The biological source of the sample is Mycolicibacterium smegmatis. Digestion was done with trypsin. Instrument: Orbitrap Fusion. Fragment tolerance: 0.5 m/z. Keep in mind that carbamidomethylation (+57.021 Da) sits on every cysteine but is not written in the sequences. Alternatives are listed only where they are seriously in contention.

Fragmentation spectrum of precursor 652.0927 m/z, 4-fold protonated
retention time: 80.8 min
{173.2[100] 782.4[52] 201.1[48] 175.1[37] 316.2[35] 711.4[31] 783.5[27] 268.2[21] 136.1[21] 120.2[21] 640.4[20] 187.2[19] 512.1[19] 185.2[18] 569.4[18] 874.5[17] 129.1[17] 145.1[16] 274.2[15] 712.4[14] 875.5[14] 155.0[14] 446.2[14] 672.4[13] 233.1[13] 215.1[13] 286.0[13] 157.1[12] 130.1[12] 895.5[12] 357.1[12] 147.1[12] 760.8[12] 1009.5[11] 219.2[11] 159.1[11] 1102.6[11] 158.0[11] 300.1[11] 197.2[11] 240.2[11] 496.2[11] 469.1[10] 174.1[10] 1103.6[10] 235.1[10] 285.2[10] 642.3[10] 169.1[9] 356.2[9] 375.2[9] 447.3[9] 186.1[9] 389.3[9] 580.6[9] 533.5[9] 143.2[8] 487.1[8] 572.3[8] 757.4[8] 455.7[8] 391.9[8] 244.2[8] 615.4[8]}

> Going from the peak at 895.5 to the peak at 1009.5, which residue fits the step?
A residue mass of 114.0, that of asparagine (N), matches the observed gap of 114.0.

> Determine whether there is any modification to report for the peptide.
None.

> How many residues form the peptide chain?
27 residues long.

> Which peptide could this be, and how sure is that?
ATIAFLGLGHMGGPMAANLAAAGHTVR, very high

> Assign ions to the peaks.
175.1 -> y(1), 274.2 -> y(2), 375.2 -> y(3), 569.4 -> y(5), 285.2 -> y(5)^2, 640.4 -> y(6), 711.4 -> y(7), 356.2 -> y(7)^2, 782.4 -> y(8), 391.9 -> y(8)^2, 895.5 -> y(9), 1009.5 -> y(10), 173.2 -> b(2), 268.2 -> b(3)-H2O, 145.1 -> a(2), 120.2 -> immonium F, 712.4 -> y(7) 13C, 783.5 -> y(8) 13C

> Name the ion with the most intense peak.
m/z 173.2 = b(2); the first 2 residues (AT), charge 1+.

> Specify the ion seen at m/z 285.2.
The peak at m/z 285.2 is y(5)^2: the last 5 residues (GHTVR), charge 2+.

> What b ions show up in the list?
b2.